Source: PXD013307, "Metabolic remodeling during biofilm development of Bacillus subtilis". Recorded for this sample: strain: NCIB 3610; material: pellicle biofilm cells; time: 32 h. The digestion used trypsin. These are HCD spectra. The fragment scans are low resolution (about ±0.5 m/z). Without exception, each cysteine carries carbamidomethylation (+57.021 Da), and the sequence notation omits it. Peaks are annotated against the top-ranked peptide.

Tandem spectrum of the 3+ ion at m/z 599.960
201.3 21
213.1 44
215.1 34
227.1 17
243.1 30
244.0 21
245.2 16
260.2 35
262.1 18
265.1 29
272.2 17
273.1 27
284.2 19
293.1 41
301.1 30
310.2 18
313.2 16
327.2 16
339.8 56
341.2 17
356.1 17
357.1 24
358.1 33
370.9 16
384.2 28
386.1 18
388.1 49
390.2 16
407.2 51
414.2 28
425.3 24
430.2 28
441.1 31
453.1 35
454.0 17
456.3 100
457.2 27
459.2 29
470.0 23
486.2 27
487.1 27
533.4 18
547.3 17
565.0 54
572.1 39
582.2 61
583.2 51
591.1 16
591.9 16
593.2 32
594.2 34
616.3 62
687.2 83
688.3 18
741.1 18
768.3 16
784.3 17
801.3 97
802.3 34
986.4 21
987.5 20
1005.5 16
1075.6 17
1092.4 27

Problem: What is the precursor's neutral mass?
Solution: First m/z − 1.00728, then × 3: 1796.858 Da.

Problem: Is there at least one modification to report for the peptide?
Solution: No, nothing to report.

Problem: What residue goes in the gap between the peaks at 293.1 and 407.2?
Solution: The difference is 114.1, which corresponds to asparagine (N), residue mass 114.0.

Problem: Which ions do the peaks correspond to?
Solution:
mz,ion
260.2,y2 +LK
456.3,y4 +PV
616.3,y5 +C
687.2,y6 +A
801.3,y7 +N
1005.5,y9 +GF
1092.4,y10 +S
293.1,b2 +YE
407.2,b3 +N
593.2,b4 +W
591.9,b10++
341.2,y3-H2O
265.1,a2
594.2,p-H2O+++
457.2,y4 isotope
688.3,y6 isotope
802.3,y7 isotope

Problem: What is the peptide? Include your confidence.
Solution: YENWISGFNACPVLK
Probability: 0.99
Next best: none found

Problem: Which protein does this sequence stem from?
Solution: Deoxyadenosine/deoxycytidine kinase (dck, P37529), residues 171 to 185.

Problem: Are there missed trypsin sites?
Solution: None.

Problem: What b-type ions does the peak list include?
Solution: b2, b3, b4 and b10.

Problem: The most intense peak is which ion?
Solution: m/z 456.3 corresponds to y4, i.e. the last 4 residues (PVLK), charge 1+.